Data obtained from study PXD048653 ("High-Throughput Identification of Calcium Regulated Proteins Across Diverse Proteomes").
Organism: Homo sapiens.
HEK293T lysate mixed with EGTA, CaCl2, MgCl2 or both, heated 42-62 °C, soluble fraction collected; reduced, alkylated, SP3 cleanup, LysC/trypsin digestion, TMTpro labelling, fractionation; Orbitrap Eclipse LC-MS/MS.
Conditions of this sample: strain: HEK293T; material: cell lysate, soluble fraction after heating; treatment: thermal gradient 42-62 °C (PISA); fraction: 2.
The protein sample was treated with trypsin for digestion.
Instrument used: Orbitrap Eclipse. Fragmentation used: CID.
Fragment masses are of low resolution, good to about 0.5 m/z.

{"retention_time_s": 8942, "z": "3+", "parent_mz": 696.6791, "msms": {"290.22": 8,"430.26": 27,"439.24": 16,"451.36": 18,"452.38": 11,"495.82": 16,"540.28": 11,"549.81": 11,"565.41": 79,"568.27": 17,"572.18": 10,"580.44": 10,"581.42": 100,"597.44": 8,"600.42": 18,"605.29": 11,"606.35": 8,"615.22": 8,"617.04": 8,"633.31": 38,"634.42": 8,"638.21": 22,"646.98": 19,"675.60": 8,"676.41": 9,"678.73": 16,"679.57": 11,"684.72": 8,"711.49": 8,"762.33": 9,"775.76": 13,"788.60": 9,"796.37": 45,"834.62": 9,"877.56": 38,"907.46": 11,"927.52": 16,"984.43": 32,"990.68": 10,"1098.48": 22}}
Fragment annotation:
290.22: y2
495.82: b7^2+
549.81: y9^2+
565.41: b2
568.27: y4
581.42: b9^2+
597.44: y10-H2O^2+
646.98: b10^2+
676.41: y12-H2O^2+
762.33: y14^2+
788.60: b5-H2O
796.37: y6
834.62: b13^2+
877.56: b6
927.52: y7
984.43: y8
990.68: b7
1098.48: y9
Proposed peptides: {"(+304.21)-FIPGSALNGMVEM(+15.99)MDR": "65%", "(+304.21)-FIPGSALNGMVEMM(+15.99)DR": "35%"}
From protein: Isoleucine--tRNA ligase, mitochondrial (IARS2, Q9NSE4) | Location: 501-516